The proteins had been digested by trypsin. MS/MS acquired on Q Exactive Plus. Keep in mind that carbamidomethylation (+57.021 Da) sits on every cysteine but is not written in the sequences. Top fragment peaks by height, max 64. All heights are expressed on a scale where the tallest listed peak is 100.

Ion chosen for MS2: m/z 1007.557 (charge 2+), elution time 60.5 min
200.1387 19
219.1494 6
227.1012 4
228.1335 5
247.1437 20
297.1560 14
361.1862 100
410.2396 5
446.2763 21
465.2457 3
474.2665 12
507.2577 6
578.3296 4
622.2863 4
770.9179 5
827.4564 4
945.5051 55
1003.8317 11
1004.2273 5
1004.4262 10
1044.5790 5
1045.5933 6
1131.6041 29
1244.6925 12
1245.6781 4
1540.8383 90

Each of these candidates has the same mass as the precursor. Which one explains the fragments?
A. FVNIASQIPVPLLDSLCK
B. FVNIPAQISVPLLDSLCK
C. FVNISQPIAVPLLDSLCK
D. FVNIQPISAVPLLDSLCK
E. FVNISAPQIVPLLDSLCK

Answer: B, FVNIPAQISVPLLDSLCK.

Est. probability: 99%
Identified fragments:
200.1387	int(NI-CO)
219.1494	a2
228.1335	int(NI)
247.1437	b2
297.1560	int(PAQ)
361.1862	b3
410.2396	int(IPAQ)
446.2763	a4
474.2665	b4
507.2577	y4
622.2863	y5
770.9179	y14^2+
827.4564	y15^2+
945.5051	y8
1044.5790	y9
1131.6041	y10
1244.6925	y11
1540.8383	y14